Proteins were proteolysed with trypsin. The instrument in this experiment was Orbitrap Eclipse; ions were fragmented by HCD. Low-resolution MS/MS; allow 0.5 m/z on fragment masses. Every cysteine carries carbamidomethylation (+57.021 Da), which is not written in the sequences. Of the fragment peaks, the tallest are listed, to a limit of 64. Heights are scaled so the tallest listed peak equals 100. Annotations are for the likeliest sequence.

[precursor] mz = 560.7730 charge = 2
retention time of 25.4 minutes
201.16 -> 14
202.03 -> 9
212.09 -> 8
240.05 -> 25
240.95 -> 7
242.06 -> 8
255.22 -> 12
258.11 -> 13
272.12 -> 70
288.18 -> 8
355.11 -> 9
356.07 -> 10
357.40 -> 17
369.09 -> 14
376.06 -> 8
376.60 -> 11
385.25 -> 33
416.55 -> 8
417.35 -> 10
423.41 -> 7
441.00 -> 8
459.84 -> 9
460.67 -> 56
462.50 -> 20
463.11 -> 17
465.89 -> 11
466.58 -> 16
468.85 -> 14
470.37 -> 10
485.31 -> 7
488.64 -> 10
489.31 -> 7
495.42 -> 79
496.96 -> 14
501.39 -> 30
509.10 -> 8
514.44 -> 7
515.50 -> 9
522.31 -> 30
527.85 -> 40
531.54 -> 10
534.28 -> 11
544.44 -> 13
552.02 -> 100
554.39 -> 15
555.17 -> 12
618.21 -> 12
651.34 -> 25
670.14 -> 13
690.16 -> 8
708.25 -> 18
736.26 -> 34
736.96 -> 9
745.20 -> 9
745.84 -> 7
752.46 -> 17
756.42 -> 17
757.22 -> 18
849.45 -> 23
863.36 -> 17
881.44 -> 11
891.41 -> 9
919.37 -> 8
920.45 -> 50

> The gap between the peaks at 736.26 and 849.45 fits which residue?
Delta = 113.19; match: leucine or isoleucine (L/I) (residue mass 113.08).

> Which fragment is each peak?
212.09 a2, 240.05 b2, 272.12 y2, 369.09 b3, 385.25 y3, 522.31 y4, 552.02 precursor-H2O²⁺, 651.34 y5, 736.26 b6, 752.46 y6, 849.45 b7, 881.44 y7

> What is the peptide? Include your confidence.
[-17.0265]-QQETEHLPR, near certain, 99%

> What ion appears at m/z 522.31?
m/z: 522.31 | Ion: y4 | Description: the last 4 residues (HLPR), charge 1+

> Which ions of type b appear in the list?
b2, b3, b6 and b7.

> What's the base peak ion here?
m/z 552.02 = precursor-H2O²⁺; the whole peptide after loss of water.